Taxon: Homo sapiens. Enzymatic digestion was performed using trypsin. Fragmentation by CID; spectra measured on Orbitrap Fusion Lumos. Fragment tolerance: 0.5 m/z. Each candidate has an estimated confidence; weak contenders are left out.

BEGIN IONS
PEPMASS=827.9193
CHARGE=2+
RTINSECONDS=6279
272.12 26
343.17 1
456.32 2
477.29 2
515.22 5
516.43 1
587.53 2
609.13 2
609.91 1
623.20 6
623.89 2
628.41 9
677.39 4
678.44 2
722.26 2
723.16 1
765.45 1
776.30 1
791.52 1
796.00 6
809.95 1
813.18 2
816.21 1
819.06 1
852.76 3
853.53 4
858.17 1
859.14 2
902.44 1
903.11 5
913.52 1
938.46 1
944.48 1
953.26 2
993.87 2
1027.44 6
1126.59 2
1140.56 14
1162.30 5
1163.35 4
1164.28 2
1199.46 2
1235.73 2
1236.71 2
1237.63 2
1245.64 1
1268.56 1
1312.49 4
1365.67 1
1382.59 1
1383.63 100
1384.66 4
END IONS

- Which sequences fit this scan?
  [TMT6plex]-IIGDYFSDQDPR
Match probability: 0.99

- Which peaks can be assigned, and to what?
  272.12 -> y(2); 515.22 -> y(4); 628.41 -> b(4); 938.46 -> b(6); 1027.44 -> y(8); 1140.56 -> b(8); 1199.46 -> y(10); 1268.56 -> b(9); 1312.49 -> y(11); 1383.63 -> b(10); 1384.66 -> b(10) 13C

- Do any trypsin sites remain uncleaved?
  No.